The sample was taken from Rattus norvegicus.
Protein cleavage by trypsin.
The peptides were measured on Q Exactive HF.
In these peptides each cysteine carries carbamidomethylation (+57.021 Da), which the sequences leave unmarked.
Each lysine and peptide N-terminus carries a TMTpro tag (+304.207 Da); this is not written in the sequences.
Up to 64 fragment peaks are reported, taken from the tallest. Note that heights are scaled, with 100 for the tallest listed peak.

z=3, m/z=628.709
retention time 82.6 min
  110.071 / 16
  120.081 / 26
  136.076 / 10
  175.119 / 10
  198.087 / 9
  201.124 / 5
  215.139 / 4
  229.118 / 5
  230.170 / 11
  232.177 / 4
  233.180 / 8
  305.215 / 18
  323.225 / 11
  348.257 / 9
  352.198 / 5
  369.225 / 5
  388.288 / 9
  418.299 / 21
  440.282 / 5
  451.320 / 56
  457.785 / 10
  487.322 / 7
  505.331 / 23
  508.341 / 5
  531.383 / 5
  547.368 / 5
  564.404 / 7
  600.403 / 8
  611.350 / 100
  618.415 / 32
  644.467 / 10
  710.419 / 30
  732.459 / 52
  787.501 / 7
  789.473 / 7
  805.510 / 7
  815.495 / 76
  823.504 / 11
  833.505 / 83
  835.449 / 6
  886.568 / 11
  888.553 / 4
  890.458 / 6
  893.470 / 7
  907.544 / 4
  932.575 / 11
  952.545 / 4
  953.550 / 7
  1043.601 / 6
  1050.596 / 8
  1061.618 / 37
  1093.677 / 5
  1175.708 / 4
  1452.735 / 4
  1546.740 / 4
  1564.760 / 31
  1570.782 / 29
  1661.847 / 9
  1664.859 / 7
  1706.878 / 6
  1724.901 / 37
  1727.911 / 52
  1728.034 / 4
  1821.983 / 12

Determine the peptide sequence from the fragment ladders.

The precursor m/z of 628.709 at charge 3+ translates to a neutral mass of 1883.105 Da.

Beginning at water plus a proton (19.018), read the y ions from the C-terminus:
y1 451.320: +432.302 = K(+304.21)
y2 611.350: +160.030 = C(+57.02)
y3 710.419: +99.069 = V
y4 823.504: +113.085 = L/I
y5 952.545: +129.041 = E
The last y ion falls 931.57 short of MH+, which corresponds to a gap, not read here

b fragments, read from the N-terminus, starting with one proton (1.007):
b1 418.299: +417.292 = L/I with the terminal +304.21
b2 505.331: +87.032 = S
b3 618.415: +113.084 = L/I
b4 732.459: +114.044 = N
b5 833.505: +101.046 = T
b6 932.575: +99.070 = V
b7 1061.618: +129.043 = E

The sequence assigned to this spectrum is LSLNTVELVCK, and its computed mass is 1883.105 Da. Telling L from I takes more than these masses.

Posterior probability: 0.99
Peak assignments:
- 451.320: y1
- 611.350: y2
- 710.419: y3
- 823.504: y4
- 952.545: y5
- 418.299: b1
- 505.331: b2
- 618.415: b3
- 732.459: b4
- 833.505: b5
- 932.575: b6
- 1061.618: b7
- 487.322: b2-H2O
- 600.403: b3-H2O
- 815.495: b5-H2O
- 1043.601: b7-H2O
- 805.510: a5
- 201.124: SL internal
- 229.118: VE internal
- 305.215: cleaved tag